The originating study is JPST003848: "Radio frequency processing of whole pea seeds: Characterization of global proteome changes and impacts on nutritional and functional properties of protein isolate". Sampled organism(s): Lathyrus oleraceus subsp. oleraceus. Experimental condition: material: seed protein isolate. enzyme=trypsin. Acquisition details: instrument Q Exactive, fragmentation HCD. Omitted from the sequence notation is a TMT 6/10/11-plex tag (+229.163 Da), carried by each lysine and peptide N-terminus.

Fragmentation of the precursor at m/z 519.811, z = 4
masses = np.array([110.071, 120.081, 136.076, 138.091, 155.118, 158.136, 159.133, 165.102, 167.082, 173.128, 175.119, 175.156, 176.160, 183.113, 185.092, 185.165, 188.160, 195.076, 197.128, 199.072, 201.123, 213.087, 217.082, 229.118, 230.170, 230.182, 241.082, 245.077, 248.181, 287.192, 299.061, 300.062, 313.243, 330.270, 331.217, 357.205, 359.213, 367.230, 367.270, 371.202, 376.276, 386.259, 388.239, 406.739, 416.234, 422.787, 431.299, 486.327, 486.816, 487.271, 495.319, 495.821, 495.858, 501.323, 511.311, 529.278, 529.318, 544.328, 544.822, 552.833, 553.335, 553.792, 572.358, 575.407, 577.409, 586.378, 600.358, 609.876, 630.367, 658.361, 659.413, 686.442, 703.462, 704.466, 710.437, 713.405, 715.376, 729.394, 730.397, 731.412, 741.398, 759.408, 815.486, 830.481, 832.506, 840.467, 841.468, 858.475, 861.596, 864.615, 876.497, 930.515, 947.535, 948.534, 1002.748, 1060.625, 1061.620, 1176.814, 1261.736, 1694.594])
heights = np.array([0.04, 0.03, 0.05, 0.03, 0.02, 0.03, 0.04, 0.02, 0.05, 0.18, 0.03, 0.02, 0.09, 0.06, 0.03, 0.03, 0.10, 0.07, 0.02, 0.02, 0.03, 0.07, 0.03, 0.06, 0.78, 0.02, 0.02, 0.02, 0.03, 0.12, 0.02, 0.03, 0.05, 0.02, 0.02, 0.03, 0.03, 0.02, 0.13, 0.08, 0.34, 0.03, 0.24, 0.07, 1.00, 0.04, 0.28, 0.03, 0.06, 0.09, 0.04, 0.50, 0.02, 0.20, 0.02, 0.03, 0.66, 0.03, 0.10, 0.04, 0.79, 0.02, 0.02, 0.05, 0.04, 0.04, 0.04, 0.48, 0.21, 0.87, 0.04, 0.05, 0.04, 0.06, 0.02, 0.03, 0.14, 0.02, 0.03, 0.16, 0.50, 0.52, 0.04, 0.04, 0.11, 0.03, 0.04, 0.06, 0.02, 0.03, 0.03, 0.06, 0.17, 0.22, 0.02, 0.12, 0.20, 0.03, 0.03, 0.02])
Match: GELETVLDEQKK
Probability: 99%
Modified residues: only the fixed ones
Bonds covered: 11 of 11
Interpreted peaks:
* 173.128 = internal-TV-CO
* 183.113 = internal-TV-H2O
* 201.123 = internal-TV
* 217.082 = internal-DE-CO
* 229.118 = internal-LD
* 230.170 = intact tag
* 245.077 = internal-DE
* 287.192 = b1
* 367.270 = y2 2+
* 376.276 = y1
* 388.239 = a2
* 416.234 = b2
* 422.787 = y3-NH3 2+
* 431.299 = y3 2+
* 486.327 = internal-QK
* 486.816 = y4-H2O 2+
* 495.821 = y4 2+
* 501.323 = a3
* 511.311 = b3-H2O
* 529.318 = b3
* 544.328 = y5-H2O 2+
* 544.822 = y5-NH3 2+
* 553.335 = y5 2+
* 609.876 = y6 2+
* 630.367 = a4
* 658.361 = b4
* 659.413 = y7 2+
* 730.397 = internal-DEQK
* 731.412 = a5
* 741.398 = b5-H2O
* 759.408 = b5
* 830.481 = a6
* 840.467 = b6-H2O
* 858.475 = b6
* 861.596 = y3